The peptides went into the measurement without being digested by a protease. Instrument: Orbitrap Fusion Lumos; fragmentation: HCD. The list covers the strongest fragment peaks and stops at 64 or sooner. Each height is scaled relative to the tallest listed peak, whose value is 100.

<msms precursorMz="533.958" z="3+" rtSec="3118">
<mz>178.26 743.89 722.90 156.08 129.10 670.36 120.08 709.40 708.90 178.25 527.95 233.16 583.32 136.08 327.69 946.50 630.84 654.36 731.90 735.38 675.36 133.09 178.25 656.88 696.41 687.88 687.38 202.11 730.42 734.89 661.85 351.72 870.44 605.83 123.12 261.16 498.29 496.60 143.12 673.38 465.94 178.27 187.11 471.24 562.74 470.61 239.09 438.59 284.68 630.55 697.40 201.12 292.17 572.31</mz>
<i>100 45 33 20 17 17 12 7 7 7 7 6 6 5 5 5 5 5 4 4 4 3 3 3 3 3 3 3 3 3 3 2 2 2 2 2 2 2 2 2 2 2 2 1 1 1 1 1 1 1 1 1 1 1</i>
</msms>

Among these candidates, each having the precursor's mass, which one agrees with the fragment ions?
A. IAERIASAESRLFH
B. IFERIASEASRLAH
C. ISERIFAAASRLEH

Chosen: B (IFERIASEASRLAH).

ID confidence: 99%
Fragment matches: 120.08 (F immonium), 156.08 (y1), 233.16 (a2), 261.16 (b2), 292.17 (y5^2), 327.69 (y6^2), 471.24 (y9^2), 527.95 (precursor-H2O^3), 583.32 (y5), 605.83 (y11^2), 630.84 (b11^2), 654.36 (y6), 661.85 (y12-NH3^2), 670.36 (y12^2), 687.38 (b12^2), 687.88 (b12^2 isotope), 722.90 (b13^2), 730.42 (b6), 734.89 (y13-H2O^2), 735.38 (y13-NH3^2), 743.89 (y13^2), 870.44 (y8), 946.50 (b8)